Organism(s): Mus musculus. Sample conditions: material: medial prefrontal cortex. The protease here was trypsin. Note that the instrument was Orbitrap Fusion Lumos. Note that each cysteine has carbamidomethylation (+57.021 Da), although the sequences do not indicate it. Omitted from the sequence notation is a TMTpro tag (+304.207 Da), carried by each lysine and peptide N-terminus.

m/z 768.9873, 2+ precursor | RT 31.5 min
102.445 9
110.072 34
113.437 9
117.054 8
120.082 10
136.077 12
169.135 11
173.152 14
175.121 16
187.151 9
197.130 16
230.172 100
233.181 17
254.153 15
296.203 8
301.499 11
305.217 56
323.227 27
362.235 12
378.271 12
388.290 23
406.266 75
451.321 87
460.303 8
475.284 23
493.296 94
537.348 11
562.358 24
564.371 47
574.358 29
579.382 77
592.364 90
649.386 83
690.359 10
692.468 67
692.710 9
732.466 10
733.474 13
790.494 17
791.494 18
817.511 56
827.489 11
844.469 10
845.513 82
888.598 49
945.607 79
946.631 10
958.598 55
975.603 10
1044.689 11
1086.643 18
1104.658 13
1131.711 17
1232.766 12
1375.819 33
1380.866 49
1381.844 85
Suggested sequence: TSVGPVIQK 0.99
Modified residues: only the fixed ones; Precursor error: +4.4 ppm; Explained intensity: 65%; Backbone bonds with an ion: 7 of 8; Protein match: NADPH-dependent 3-demethoxyubiquinone 3-hydroxylase, mitochondrial (Coq7, P97478); Order not shown by the fragments: P5-V6
Fragment annotation: 451.321 -> y1; 579.382 -> y2; 692.468 -> y3; 888.598 -> y5; 945.607 -> y6; 1044.689 -> y7; 1131.711 -> y8; 406.266 -> b1; 493.296 -> b2; 592.364 -> b3; 649.386 -> b4; 845.513 -> b6; 958.598 -> b7; 1086.643 -> b8; 562.358 -> y2-NH3; 475.284 -> b2-H2O; 574.358 -> b3-H2O; 827.489 -> b6-H2O; 378.271 -> a1; 564.371 -> a3; 817.511 -> a6; 169.135 -> int PV-CO; 197.130 -> int PV; 254.153 -> int VGP; 305.217 -> whole tag